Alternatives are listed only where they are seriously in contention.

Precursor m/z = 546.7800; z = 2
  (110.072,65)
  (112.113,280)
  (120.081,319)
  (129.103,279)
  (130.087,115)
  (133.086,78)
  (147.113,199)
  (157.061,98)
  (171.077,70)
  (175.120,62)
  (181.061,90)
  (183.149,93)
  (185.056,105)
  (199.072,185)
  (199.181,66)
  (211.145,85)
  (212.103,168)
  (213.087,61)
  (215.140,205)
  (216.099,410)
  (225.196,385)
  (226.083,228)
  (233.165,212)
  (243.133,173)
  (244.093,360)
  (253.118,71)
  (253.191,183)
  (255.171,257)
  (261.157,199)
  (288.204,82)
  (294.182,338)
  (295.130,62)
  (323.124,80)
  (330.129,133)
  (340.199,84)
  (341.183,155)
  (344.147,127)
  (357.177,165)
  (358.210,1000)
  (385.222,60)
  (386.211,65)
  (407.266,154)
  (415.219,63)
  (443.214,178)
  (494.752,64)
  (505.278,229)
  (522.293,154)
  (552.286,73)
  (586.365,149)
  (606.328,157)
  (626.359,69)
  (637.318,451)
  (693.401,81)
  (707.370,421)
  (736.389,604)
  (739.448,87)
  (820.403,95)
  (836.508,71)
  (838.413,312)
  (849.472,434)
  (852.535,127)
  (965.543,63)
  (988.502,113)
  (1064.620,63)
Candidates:
- NELVDDLFK | very likely
Formula: C49H77N11O17; Mass error: -4.1 ppm; Matched intensity: 40%; Bond coverage: 7 of 8; Source protein: NSFL1 cofactor p47 (NSFL1C, Q9UNZ2); Location: 116-124; Measured neutral mass: 1091.545 Da
Identified fragments:
m/z 120.081: Imm-F
m/z 129.103: y1-H2O
m/z 130.087: y1-NH3
m/z 147.113: y1
m/z 216.099: a2
m/z 226.083: b2-H2O
m/z 244.093: b2
m/z 294.182: y2
m/z 330.129: internal VDD
m/z 344.147: internal DDL
m/z 357.177: b3
m/z 407.266: y3
m/z 443.214: internal LVDD
m/z 522.293: y4
m/z 637.318: y5
m/z 736.389: y6
m/z 849.472: y7

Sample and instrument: Organism(s): Homo sapiens. Fragmentation = HCD.